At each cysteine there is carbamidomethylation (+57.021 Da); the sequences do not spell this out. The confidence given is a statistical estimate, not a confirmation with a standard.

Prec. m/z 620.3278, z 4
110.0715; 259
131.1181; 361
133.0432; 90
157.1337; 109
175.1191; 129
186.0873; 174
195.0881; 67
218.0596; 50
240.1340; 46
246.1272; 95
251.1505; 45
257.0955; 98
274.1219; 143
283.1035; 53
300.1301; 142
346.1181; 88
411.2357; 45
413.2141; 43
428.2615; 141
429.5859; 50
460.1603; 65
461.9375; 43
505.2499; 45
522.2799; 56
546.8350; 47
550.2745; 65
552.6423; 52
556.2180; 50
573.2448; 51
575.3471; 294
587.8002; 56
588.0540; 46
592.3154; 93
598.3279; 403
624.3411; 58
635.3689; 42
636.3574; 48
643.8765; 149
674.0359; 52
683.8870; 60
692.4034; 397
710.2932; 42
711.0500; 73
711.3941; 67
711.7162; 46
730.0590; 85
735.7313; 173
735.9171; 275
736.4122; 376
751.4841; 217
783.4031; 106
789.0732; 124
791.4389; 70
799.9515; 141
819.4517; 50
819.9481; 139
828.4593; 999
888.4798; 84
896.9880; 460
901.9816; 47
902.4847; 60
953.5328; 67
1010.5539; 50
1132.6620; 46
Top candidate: LCGQNLHGQSPHGQGRPLLPVGR (0.99)
PTMs: only the fixed ones | Molecular formula: C105H172N38O30S | Matched intensity: 80% | Backbone bonds with an ion: 15 of 22 | Measured neutral mass: 2477.282 Da | Order not fixed by the main ion series: G3-Q4, Q14-R16, P17-L19, P20-G22
Fragment annotation:
110.0715  immonium H
133.0432  immonium C(cam)
175.1191  y1
186.0873  internal GQ
195.0881  internal HG
218.0596  internal CG
246.1272  a2
251.1505  internal LH
274.1219  b2
300.1301  internal GQN
346.1181  internal CGQ
411.2357  y4-NH3
413.2141  internal GQNL
428.2615  y4
429.5859  y12³⁺
460.1603  internal CGQN
461.9375  y13³⁺
546.8350  y10²⁺
552.6423  y16³⁺
556.2180  b5-NH3
573.2448  b5
575.3471  y11²⁺
598.3279  y17³⁺
635.3689  y12-NH3²⁺
643.8765  y12²⁺
674.0359  y19³⁺
683.8870  y13-NH3²⁺
692.4034  y13²⁺
735.7313  y21³⁺
735.9171  y14²⁺
736.4122  y14²⁺+i
751.4841  y7
789.0732  y22³⁺
791.4389  y15-NH3²⁺
799.9515  y15²⁺
819.4517  y16-H2O²⁺
819.9481  y16-NH3²⁺
828.4593  y16²⁺
888.4798  y17-NH3²⁺
896.9880  y17²⁺
953.5328  y18²⁺
1010.5539  y19²⁺
1132.6620  y11-NH3

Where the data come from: Dissociation method: HCD. These are synthetic peptides, not a digest.